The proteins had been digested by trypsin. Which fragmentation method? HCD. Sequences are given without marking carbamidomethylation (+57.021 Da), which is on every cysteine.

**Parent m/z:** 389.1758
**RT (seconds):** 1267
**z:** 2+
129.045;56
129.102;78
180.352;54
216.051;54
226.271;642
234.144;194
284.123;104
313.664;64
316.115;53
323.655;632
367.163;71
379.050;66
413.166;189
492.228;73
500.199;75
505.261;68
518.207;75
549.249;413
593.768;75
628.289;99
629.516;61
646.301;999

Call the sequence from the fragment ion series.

The precursor sits at m/z 389.1758 with charge 2+, so the neutral mass is 776.337 Da.

y ladder (C-terminus first), start = water + proton (19.018):
y2 234.144: +215.126 = maybe K + S; order not shown
y4 492.228: +258.084 = a gap consistent with E + E
y5 549.249: +57.021 = G
y6 646.301: +97.052 = P
Remainder from the last y ion to MH+: 131.04 = M

From these steps alone: MPG(258.084 Da)(215.126 Da).

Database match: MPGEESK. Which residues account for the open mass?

258.084 = EE (calculated 258.085)
215.126 = SK (calculated 215.127)
The whole peptide comes to 776.337 Da, against 776.337 measured.

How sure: 0.99
Assignments: {"646.301": "y_6", "323.655": "y_6²⁺", "549.249": "y_5", "234.144": "y_2", "413.166": "int PGEE", "284.123": "int PGE", "628.289": "y_6-H2O", "129.102": "y_1-H2O", "500.199": "int PGEES", "492.228": "y_4", "316.115": "int GEE"}